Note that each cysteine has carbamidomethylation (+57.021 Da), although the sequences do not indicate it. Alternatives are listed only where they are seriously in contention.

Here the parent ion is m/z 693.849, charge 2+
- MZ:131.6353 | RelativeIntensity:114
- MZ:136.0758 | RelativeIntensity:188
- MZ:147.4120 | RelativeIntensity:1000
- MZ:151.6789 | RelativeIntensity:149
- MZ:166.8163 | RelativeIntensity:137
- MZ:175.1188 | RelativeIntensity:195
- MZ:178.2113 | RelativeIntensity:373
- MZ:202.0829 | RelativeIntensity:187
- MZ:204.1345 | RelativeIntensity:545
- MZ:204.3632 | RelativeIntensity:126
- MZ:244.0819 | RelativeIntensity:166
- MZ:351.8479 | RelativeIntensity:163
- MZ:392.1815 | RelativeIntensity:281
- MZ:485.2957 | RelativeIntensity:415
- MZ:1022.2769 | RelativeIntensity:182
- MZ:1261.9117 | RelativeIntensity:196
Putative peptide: SNMQVVNEPGRR (0.90)
Chemical formula: C55H95N21O19S; Theoretical neutral mass: 1385.6834 Da; Matched intensity: 18%; Backbone bonds with an ion: 3 of 11; Protein match: CCR4-NOT transcription complex subunit 1 (LOC113504324, A0A7E5WNX7); Position in protein: 2214-2225; Taxon: Trichoplusia ni; Order not shown by the fragments: S1-N2, M3-E8, P9-R11
Annotated peaks:
175.1188: y1
485.2957: y4
202.0829: b2

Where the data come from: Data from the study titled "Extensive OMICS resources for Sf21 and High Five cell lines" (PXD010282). Species listed for the study: Spodoptera frugiperda and Trichoplusia ni. Conditions of this sample: strain: High Five; material: cells; extract: tryptic peptides, high pH reversed-phase prefractionated; method: MaxQuant Andromeda peak list, HCD FTMS. The proteins underwent trypsin digestion. Where isotope peaks gave a fragment's charge, it was converted to its singly charged m/z.